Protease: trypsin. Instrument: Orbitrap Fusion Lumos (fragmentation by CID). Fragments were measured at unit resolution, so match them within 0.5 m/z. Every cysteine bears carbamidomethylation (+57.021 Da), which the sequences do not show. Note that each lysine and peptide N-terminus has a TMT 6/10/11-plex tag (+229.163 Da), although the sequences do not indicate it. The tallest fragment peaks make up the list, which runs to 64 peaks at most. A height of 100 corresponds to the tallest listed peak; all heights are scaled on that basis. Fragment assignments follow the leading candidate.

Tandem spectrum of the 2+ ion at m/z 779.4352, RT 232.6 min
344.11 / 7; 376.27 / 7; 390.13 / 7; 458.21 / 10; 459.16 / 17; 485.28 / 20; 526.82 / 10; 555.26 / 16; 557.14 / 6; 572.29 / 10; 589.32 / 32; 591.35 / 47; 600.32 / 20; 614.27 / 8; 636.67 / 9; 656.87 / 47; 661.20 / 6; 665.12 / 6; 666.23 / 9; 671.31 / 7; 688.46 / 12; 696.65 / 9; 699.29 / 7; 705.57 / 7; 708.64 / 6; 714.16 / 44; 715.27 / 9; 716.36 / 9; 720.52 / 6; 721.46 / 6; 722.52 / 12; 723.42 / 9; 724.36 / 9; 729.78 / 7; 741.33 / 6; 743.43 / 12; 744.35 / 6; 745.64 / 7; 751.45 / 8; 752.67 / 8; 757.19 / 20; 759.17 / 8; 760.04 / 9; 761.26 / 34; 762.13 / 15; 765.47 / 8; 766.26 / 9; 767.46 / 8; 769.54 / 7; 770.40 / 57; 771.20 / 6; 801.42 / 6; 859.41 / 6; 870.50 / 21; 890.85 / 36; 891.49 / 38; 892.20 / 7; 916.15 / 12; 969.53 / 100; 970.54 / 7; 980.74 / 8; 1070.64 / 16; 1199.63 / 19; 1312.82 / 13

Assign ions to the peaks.
y5 = 589.32, y6 +V = 688.46, y7 +L = 801.42, b1 +N = 344.11, b6 = 870.50, b7 +V = 969.53, b8 +T = 1070.64, b9 +E = 1199.63, b10 +L = 1312.82, y5-17 = 572.29, y6-17 = 671.31, precursor-18^2 = 770.40, b7 13C = 970.54

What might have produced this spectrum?
NQDGLLVTELNL
Chance of being right: 0.99

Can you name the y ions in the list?
y5, y6 and y7.

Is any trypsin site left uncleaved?
Missed sites: 0.